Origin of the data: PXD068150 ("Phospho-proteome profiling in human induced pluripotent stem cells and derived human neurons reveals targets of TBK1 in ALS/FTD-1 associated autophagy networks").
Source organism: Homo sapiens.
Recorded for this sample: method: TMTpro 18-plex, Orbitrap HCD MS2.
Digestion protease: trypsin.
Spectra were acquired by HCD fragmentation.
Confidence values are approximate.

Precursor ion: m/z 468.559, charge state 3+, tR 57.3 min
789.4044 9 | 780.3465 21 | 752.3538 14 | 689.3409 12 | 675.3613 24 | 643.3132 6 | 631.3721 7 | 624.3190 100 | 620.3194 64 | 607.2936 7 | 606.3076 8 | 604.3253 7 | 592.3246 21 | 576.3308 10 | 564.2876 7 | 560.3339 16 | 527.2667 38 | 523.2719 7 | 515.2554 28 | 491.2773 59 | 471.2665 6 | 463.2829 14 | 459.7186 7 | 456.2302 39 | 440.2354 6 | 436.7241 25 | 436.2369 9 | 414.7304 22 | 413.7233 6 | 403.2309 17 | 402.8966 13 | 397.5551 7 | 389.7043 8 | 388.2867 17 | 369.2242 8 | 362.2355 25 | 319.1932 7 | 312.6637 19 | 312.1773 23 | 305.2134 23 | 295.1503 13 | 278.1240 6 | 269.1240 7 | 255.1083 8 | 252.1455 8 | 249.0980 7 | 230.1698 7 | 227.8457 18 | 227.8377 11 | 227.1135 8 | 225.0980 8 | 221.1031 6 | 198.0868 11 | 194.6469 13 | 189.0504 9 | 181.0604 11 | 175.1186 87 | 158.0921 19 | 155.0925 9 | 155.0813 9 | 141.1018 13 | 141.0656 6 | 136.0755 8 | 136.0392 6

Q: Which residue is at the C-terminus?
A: Arginine, i.e. R.

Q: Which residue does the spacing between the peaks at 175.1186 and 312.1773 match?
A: Subtraction gives 137.0587, which matches the residue mass of histidine (H) (137.0589).

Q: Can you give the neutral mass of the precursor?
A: 1402.655 Da = 3 × (m/z − 1.00728).

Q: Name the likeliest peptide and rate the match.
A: [TMTpro]-GEEC[Carbamidomethyl]PAGSHR [very high]

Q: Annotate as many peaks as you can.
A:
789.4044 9 [none] | 780.3465 21 [b4+] | 752.3538 14 [a4+] | 689.3409 12 [none] | 675.3613 24 [none] | 643.3132 6 [none] | 631.3721 7 [none] | 624.3190 100 [y6+] | 620.3194 64 [b3+] | 607.2936 7 [y6-NH3+] | 606.3076 8 [y6-H2O+] | 604.3253 7 [none] | 592.3246 21 [a3+] | 576.3308 10 [none] | 564.2876 7 [none] | 560.3339 16 [none] | 527.2667 38 [y5+] | 523.2719 7 [none] | 515.2554 28 [none] | 491.2773 59 [b2+] | 471.2665 6 [none] | 463.2829 14 [a2+] | 459.7186 7 [none] | 456.2302 39 [y4+] | 440.2354 6 [none] | 436.7241 25 [none] | 436.2369 9 [none] | 414.7304 22 [none] | 413.7233 6 [none] | 403.2309 17 [none] | 402.8966 13 [none] | 397.5551 7 [none] | 389.7043 8 [none] | 388.2867 17 [none] | 369.2242 8 [none] | 362.2355 25 [b1+] | 319.1932 7 [none] | 312.6637 19 [y6++] | 312.1773 23 [y2+] | 305.2134 23 [cleaved tag] | 295.1503 13 [y2-NH3+] | 278.1240 6 [none] | 269.1240 7 [none] | 255.1083 8 [none] | 252.1455 8 [none] | 249.0980 7 [none] | 230.1698 7 [none] | 227.8457 18 [none] | 227.8377 11 [none] | 227.1135 8 [none] | 225.0980 8 [internal-SH] | 221.1031 6 [none] | 198.0868 11 [none] | 194.6469 13 [none] | 189.0504 9 [none] | 181.0604 11 [none] | 175.1186 87 [y1+] | 158.0921 19 [y1-NH3+] | 155.0925 9 [none] | 155.0813 9 [none] | 141.1018 13 [none] | 141.0656 6 [none] | 136.0755 8 [none] | 136.0392 6 [none]

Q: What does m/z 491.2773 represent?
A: Assignment for m/z 491.2773: b2+, i.e. the first 2 residues (GE), charge 1+.

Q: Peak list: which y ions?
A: y1, y2, y4, y5 and y6.